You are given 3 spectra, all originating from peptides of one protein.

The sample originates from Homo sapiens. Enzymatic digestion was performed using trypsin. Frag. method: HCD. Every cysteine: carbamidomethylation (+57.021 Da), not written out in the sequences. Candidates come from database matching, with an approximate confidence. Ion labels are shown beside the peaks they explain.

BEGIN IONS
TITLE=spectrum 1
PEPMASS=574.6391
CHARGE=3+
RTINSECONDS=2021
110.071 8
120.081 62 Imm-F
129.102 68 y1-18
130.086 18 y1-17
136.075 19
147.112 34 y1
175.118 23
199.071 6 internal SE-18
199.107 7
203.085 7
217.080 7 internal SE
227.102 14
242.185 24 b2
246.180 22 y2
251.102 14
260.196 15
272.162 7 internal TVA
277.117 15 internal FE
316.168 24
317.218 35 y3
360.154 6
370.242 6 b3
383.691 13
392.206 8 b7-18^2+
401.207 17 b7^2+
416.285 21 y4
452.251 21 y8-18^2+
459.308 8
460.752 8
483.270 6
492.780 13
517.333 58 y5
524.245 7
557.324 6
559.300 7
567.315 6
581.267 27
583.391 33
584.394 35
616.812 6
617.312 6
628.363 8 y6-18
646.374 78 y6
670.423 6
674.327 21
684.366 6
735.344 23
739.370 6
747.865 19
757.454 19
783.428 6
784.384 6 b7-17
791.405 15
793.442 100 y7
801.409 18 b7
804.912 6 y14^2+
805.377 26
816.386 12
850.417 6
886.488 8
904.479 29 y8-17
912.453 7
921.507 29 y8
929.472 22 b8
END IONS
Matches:
  LKQNTSEQFETVAVK, probability 99%

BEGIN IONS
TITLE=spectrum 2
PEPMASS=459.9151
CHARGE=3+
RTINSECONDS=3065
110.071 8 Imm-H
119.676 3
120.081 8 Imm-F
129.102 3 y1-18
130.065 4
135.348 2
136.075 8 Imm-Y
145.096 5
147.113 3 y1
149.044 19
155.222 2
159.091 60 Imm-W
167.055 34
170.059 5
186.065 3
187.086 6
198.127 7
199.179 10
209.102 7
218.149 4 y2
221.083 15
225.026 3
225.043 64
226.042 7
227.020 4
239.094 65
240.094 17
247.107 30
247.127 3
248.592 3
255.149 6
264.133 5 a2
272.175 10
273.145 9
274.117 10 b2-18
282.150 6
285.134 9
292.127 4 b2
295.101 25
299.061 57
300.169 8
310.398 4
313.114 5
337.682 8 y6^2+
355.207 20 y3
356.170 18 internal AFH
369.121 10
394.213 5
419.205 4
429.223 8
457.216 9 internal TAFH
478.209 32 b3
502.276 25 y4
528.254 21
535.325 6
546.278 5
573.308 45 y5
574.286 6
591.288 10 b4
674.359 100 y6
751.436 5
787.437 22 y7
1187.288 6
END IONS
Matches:
  QYWLITAFHAK, probability 99%

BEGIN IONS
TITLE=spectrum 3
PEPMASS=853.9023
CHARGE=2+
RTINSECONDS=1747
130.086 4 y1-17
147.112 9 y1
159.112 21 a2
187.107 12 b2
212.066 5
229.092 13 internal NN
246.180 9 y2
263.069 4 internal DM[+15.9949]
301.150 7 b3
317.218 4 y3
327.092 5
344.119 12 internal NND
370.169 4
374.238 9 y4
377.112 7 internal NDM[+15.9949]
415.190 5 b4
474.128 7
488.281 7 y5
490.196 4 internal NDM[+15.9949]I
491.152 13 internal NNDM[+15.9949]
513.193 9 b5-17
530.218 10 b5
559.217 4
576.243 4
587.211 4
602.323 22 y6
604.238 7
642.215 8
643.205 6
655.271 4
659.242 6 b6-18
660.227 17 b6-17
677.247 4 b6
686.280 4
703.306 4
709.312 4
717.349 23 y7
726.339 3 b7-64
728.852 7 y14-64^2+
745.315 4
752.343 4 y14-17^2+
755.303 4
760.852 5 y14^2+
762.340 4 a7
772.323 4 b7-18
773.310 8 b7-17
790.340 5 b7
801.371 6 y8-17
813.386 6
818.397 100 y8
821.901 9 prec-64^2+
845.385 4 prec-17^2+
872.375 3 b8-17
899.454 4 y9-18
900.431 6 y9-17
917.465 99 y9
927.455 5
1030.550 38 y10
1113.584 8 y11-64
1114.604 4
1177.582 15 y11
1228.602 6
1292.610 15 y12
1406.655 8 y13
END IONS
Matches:
  SVNNDM[+15.9949]IVTDNNGAVK, probability 99%

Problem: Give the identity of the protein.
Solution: TGF-beta receptor type-2 (TGFBR2, P37173).

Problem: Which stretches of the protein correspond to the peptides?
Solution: SVNNDMIVTDNNGAVK (31-46), LKQNTSEQFETVAVK (263-277), QYWLITAFHAK (320-330).

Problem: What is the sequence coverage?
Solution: The peptides include 42 of the 567 residues of the protein (7%).